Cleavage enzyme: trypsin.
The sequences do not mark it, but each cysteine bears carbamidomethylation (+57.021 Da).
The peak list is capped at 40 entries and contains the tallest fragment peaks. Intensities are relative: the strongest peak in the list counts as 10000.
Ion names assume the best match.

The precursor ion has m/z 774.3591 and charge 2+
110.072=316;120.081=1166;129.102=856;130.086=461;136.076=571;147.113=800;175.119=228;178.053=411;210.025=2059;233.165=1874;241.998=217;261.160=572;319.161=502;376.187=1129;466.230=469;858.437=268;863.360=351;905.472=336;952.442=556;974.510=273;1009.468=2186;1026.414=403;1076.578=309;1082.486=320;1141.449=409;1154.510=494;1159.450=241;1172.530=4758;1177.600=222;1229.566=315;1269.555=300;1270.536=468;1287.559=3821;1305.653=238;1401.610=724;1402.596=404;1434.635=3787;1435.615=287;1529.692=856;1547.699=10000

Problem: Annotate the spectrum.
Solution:
m/z 120.081: imm(F)
m/z 129.102: y1-H2O
m/z 130.086: y1-NH3
m/z 136.076: imm(Y)
m/z 147.113: y1
m/z 233.165: a2
m/z 261.160: b2
m/z 319.161: y3
m/z 376.187: b3
m/z 466.230: y4
m/z 952.442: y8
m/z 1009.468: y9
m/z 1082.486: b9
m/z 1172.530: y10
m/z 1229.566: b10
m/z 1269.555: b11-NH3
m/z 1270.536: y11-NH3
m/z 1287.559: y11
m/z 1401.610: b12
m/z 1434.635: y12

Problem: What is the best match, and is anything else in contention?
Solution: IFDYGSNREFGDK (confident, 99%)

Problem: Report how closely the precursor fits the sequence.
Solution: -1.0 ppm, based on a calculated m/z of 774.3599.

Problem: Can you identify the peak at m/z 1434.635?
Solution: The peak at m/z 1434.635 is y12: the last 12 residues (FDYGSNREFGDK), charge 1+.